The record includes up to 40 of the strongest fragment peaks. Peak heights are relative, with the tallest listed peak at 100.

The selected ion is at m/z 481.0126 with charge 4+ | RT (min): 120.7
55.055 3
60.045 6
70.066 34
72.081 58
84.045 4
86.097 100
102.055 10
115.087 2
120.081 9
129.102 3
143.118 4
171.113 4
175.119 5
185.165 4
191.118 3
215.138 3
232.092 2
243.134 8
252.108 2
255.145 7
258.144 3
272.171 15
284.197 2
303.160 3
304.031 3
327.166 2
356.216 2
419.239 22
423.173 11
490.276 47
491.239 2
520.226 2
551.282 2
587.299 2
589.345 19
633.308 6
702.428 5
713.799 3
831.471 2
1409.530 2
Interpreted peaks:
60.045 → imm(S)
70.066 → imm(P)
72.081 → imm(V)
84.045 → imm(E-H2O)
86.097 → imm(L/I)
102.055 → imm(E)
120.081 → imm(F)
143.118 → int(GL-CO)
171.113 → int(GL)
175.119 → y1
215.138 → int(LE-CO)
232.092 → int(SSG)
243.134 → int(LE)
252.108 → b2
255.145 → y2-NH3
258.144 → int(SGL)
272.171 → y2
284.197 → int(GLL)
356.216 → int(LLE)
419.239 → y3
423.173 → b4
490.276 → y4
520.226 → b5
589.345 → y5
633.308 → b6
702.428 → y6
831.471 → y7
Interpretation: NHNGPLSSGLLELVAFPR
Confidence: confident
Other possibilities: n/a
Elemental formula: C86H137N25O25
Calculated monoisotopic mass: 1920.0217 Da
Mass error: -0.2 ppm
Intensity explained: 92%
Backbone bonds with an ion: 11 of 17
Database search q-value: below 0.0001
Source protein: Glucose-methanol-choline oxidoreductase (CNAG_05258, J9VS38)
Organism: Cryptococcus neoformans
Observed mass: 1920.021 Da
Order taken from the database: N1-H2, N3-G4, S7-L11

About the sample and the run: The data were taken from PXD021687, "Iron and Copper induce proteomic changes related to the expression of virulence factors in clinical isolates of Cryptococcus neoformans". Species: Cryptococcus neoformans VNI. Sample details: strain: clinical isolate 2807 (VNI); material: cytoplasmic protein extract of yeast cells; medium: minimal medium. The sample was digested using trypsin. MS used: Q Exactive HF.